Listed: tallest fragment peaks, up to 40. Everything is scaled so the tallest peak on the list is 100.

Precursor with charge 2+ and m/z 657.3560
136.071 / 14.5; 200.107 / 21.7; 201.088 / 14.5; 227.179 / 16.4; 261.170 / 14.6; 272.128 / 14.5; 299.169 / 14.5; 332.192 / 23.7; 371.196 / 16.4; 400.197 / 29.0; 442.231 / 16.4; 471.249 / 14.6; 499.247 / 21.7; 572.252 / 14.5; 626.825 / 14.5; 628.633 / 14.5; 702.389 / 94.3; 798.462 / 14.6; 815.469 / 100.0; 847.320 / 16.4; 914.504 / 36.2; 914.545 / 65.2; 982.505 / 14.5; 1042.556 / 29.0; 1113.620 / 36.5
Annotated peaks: 815.469 [y7] | 702.389 [y6] | 914.545 [y8] | 1113.620 [y10] | 332.192 [y3] | 499.247 [b5] | 227.179 [int II] | 371.196 [int IEQ] | 442.231 [int IEQA] | 201.088 [b2] | 272.128 [b3] | 982.505 [b9]
Match: AEAQVIIEQANK
ID confidence: very high
Modified residues: none
Elemental formula: C56H96N16O20
Cleavages seen: 6 of 11
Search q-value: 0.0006
Source protein: ATP synthase subunit b (atpF, P0ABA2)
Residues: 70-81
Protein's organism: Escherichia coli
Residues whose order the peaks leave open: A1-E2, I7-Q9, A10-K12

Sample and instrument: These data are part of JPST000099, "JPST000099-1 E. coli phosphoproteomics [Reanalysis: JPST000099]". Organism of origin: Escherichia coli. Recorded for this sample: extract: phosphopeptide enrichment. Cleaved with trypsin. Acquisition was done on TripleTOF 5600.